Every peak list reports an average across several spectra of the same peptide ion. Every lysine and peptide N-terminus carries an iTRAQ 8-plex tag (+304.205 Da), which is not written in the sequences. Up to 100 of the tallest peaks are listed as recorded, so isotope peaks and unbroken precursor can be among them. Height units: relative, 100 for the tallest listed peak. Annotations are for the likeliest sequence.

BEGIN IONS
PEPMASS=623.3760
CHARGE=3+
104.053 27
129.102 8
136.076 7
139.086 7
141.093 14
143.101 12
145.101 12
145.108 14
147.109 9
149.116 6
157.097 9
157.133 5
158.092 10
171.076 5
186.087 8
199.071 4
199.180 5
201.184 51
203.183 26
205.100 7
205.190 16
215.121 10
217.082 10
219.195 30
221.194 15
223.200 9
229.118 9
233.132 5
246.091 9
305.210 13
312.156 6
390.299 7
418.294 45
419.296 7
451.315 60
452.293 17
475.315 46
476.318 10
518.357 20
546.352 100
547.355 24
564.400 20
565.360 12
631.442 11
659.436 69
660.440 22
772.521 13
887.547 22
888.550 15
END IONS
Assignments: b3 = 546.352 | b4 = 659.436 | y1 = 451.315 | b2 = 475.315 | b1 = 418.294 | imm(M) = 104.053 | b3 13C = 547.355 | b6 = 887.547 | b4 13C = 660.440 | a3 = 518.357 | y2 = 564.400 | b6 13C = 888.550 | b5 = 772.521 | whole tag = 305.210 | a4 = 631.442 | int. DT = 217.082 | int. NA-CO = 158.092 | b2 13C = 476.318 | int. LD = 229.118 | int. MN = 246.091 | int. NA = 186.087 | b1 13C = 419.296 | a1 = 390.299 | int. DT-H2O = 199.071
Candidates, best first:
  LGALLDTMNALK, 99%
PTMs: only the fixed ones | Elemental formula: C69[13C]14H146N20[15N]2O23S | Theoretical neutral mass: 1867.1062 Da | Backbone bonds with an ion: 8 of 11 | Residues the ladder does not order: T7-A10

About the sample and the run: The sample is from Arabidopsis thaliana. Spectra were acquired by HCD fragmentation.